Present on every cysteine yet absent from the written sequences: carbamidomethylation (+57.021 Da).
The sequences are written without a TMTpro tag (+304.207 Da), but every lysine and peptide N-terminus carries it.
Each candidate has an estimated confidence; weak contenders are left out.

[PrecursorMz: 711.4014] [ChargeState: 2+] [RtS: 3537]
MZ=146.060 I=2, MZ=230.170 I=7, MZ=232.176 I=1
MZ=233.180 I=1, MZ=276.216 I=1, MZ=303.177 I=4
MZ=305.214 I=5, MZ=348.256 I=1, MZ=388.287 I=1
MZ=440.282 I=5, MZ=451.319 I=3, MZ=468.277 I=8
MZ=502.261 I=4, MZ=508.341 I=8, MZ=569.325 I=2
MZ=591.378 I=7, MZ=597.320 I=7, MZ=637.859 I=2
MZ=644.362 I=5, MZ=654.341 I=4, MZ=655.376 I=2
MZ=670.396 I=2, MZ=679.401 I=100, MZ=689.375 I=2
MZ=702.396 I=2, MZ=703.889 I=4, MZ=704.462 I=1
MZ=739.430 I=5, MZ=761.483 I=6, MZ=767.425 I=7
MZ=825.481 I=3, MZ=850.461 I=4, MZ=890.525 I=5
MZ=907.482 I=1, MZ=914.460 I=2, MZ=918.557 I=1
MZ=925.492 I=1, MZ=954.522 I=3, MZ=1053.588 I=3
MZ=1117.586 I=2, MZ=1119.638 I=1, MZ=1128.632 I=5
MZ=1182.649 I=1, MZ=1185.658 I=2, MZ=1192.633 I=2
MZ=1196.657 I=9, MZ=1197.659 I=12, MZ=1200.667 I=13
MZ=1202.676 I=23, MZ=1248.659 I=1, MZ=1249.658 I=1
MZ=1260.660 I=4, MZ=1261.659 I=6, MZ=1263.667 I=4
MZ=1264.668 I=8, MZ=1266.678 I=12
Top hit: YEGLM[+15.9949]GK
Assignment confidence: 99%
Elemental formula: C51[13C]14H106N10[15N]4O18S
Calculated mass: 1420.7881 Da
Precursor mass error: +0.1 ppm
Matched intensity: 56%
Bonds covered: 6 of 6
Species: Homo sapiens
Neutral mass: 1420.788 Da
Peaks accounted for: 305.214 = whole tag | 440.282 = a1+ | 451.319 = y1+ | 468.277 = b1+ | 508.341 = y2+ | 569.325 = a2+ | 591.378 = y3-CH4SO+ | 597.320 = b2+ | 654.341 = b3+ | 655.376 = y3+ | 679.401 = prec-CH4SO++ | 702.396 = prec-H2O++ | 704.462 = y4-CH4SO+ | 739.430 = a4+ | 761.483 = y5-CH4SO+ | 767.425 = b4+ | 825.481 = y5+ | 850.461 = b5-CH4SO+ | 890.525 = y6-CH4SO+ | 907.482 = b6-CH4SO+ | 914.460 = b5+ | 954.522 = y6+

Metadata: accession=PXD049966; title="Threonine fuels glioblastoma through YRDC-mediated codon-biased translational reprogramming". The sample under study is from Homo sapiens. The study asks how threonine and the tRNA t6A-modifying enzyme YRDC support elevated translation in glioblastoma stem cells. Proteomes of patient-derived glioblastoma stem cells grown in control or threonine-altered medium were compared using multiplexed TMTpro labelling. Recorded for this sample: strain: GSC456; material: glioblastoma stem cells; health: glioblastoma; fraction: 04. Protease: trypsin. Fragment spectra were generated by HCD and measured on Orbitrap Fusion Lumos.